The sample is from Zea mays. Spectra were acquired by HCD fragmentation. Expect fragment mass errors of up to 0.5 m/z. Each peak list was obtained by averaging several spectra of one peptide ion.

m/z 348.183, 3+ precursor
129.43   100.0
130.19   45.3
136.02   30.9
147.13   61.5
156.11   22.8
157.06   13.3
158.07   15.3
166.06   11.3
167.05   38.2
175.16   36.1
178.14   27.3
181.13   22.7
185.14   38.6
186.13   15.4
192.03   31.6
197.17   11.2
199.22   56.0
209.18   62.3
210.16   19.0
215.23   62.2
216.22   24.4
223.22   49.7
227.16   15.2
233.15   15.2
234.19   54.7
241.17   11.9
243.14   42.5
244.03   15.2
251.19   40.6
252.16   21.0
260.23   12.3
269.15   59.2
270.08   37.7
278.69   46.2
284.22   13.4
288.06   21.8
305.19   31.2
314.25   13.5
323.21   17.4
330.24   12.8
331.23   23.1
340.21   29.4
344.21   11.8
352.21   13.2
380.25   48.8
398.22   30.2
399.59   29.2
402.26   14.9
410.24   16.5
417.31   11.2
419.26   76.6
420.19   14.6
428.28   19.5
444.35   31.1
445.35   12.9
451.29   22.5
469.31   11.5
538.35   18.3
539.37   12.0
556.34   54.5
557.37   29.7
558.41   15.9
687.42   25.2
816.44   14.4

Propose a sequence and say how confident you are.
LLEMHANSK
Match confidence: secure, 99%
Lower-ranked matches: none in contention

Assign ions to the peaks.
ion	m/z
y1	147.13
a2	199.22
b2	227.16
y2	234.19
y5(2+)	278.69
y3-H2O	330.24
y3-NH3	331.23
y6(2+)	344.21
y4	419.26
y4 13C	420.19
y5	556.34
y6	687.42
y7	816.44

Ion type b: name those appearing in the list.
b2.

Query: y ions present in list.
y1, y2, y4, y5, y6 and y7.

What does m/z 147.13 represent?
m/z 147.13 represents y1, namely the last residue (K), charge 1+.